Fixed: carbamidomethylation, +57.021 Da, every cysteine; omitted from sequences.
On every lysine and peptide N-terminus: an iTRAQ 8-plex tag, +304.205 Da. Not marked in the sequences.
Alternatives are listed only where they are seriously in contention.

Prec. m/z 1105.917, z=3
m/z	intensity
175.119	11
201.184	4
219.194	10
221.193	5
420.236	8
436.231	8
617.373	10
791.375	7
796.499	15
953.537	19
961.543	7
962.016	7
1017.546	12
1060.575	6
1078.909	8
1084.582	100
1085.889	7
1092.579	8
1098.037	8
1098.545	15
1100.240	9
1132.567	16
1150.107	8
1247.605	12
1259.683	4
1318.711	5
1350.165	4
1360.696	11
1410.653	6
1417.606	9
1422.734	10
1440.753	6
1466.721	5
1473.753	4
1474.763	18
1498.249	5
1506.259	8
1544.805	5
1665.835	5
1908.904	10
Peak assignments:
  175.12 y1
  420.24 b1
  617.37 y5
  953.54 y14 2+
  1017.55 y9
  1092.58 b14 2+
  1100.24 precursor-NH3 3+
  1132.57 y10
  1150.11 b15 2+
  1247.61 y11
  1318.71 y21-H2O 2+
  1350.17 b19 2+
  1360.70 y12
  1410.65 b10
  1473.75 y13
ID: DLEGAQTM[Dioxidation]IDKIIDDTNANPVFVR
Match confidence: unlikely, 35%
Other possibilities: something else - likely, 65%
Observed mass: 3314.729 Da

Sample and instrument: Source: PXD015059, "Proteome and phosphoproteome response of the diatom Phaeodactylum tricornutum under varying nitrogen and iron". The sample under study is from Phaeodactylum tricornutum. The sample: material: cells. Proteins were subjected to digestion with trypsin. Which instrument? LTQ Orbitrap Velos.